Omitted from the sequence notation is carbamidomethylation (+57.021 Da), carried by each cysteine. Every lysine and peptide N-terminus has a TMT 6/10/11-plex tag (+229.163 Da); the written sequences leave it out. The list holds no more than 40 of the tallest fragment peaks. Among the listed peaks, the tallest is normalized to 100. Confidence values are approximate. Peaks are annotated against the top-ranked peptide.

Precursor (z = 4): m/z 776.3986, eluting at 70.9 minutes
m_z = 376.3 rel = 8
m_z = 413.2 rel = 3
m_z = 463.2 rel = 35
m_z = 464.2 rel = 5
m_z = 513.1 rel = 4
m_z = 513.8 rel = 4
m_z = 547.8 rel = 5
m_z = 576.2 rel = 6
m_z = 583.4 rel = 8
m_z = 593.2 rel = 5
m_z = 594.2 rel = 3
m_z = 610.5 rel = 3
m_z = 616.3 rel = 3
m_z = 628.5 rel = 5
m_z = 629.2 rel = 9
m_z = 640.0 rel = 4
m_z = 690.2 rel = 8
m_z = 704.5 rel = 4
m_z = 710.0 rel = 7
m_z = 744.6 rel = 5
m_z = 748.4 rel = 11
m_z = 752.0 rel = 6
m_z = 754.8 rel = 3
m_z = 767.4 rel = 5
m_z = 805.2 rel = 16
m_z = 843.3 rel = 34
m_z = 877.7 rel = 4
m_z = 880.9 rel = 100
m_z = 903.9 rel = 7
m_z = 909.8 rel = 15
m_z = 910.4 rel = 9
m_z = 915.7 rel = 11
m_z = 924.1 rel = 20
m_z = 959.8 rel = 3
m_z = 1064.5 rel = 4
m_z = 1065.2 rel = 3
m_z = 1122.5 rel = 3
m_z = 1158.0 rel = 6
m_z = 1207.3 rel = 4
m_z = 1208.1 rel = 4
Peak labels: 376.3 -> y1+, 413.2 -> b5++, 463.2 -> y2+, 464.2 -> y2+ isotope, 513.1 -> b7++, 576.2 -> y3+, 593.2 -> b8++, 629.2 -> y9++ or b9++, 690.2 -> y4+, 748.4 -> b17+++, 805.2 -> b19+++, 843.3 -> b20+++ or y6-NH3+, 880.9 -> b21+++, 909.8 -> b22+++ or y22+++, 924.1 -> y14++
Match: FHVIVAECAPFCQGHEMAVNLSK 99%
PTMs: only the fixed ones | Mass error: -0.1 ppm | Matched intensity: 70% | Bond coverage: 9 of 22 | Protein match: Translation initiation factor eIF2B subunit beta (Eif2b2, Q99LD9) | Position in protein: 187-209 | Measured neutral mass: 3101.565 Da

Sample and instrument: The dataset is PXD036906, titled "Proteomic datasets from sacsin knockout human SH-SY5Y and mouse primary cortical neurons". The biological source of the sample is Mus musculus. Cleavage enzyme: trypsin. Which fragmentation method? CID. Fragment m/z values are accurate only to about 0.5.